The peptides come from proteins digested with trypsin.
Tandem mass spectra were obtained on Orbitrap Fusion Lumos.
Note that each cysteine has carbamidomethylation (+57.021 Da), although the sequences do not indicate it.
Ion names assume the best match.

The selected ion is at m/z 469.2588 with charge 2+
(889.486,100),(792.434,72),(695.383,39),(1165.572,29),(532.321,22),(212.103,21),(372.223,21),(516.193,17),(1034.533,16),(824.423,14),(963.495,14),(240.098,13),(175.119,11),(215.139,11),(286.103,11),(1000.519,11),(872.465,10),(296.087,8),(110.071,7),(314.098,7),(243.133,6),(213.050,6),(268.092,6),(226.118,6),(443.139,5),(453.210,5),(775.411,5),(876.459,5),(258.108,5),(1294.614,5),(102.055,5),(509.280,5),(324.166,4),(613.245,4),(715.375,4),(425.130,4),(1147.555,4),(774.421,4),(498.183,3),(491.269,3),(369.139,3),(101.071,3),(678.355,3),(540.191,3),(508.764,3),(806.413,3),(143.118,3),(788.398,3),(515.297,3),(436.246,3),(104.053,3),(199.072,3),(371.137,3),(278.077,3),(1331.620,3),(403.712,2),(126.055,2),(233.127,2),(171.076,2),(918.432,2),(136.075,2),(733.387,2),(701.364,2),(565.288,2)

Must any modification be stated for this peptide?
Modifications to report: none.

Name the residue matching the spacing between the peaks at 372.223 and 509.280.
The gap equals 137.057 and corresponds to histidine (H), which has a residue mass of 137.059.

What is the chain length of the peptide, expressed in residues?
8 amino acid residues.

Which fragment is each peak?
372.223 = y3; 509.280 = y4; 695.383 = y6; 824.423 = y7; 243.133 = b2; 491.269 = y4-H2O; 678.355 = y6-NH3; 806.413 = y7-H2O; 403.712 = y7-H2O++; 215.139 = a2; 101.071 = imm(Q); 102.055 = imm(E); 110.071 = imm(H)

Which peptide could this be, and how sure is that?
- IESVHPQK: 95%

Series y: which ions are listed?
y3, y4, y6 and y7.

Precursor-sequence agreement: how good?
The m/z calculates to 469.2587, so the error is +0.2 ppm.

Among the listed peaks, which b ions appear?
b2.